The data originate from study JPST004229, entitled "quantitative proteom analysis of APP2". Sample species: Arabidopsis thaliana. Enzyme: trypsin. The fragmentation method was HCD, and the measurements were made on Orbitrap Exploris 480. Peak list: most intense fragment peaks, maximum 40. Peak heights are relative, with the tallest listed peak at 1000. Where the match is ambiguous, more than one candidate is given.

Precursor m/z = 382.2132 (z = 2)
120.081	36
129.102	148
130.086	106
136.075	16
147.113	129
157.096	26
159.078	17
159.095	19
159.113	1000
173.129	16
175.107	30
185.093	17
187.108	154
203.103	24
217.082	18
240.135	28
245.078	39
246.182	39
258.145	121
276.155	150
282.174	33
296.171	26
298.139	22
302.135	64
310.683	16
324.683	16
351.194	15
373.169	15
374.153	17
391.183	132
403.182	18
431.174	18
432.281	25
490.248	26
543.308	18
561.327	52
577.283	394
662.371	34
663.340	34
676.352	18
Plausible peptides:
- TTESVVK, 0.98
Modifications: none
Chemical formula: C32H58N8O13
Calculated monoisotopic mass: 762.4123 Da
Precursor error: -0.6 ppm
Bond coverage: 5 of 6
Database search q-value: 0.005
Observed mass: 762.412 Da
Peak annotations:
120.081	36 (none)
129.102	148 (y1-H2O)
130.086	106 (y1-NH3)
136.075	16 (none)
147.113	129 (y1)
157.096	26 (none)
159.078	17 (none)
159.095	19 (none)
159.113	1000 (none)
173.129	16 (none)
175.107	30 (a2)
185.093	17 (b2-H2O)
187.108	154 (none)
203.103	24 (b2)
217.082	18 (none)
240.135	28 (none)
245.078	39 (none)
246.182	39 (y2)
258.145	121 (none)
276.155	150 (none)
282.174	33 (none)
296.171	26 (none)
298.139	22 (none)
302.135	64 (none)
310.683	16 (none)
324.683	16 (none)
351.194	15 (none)
373.169	15 (none)
374.153	17 (none)
391.183	132 (none)
403.182	18 (none)
431.174	18 (none)
432.281	25 (y4)
490.248	26 (none)
543.308	18 (y5-H2O)
561.327	52 (y5)
577.283	394 (none)
662.371	34 (y6)
663.340	34 (none)
676.352	18 (none)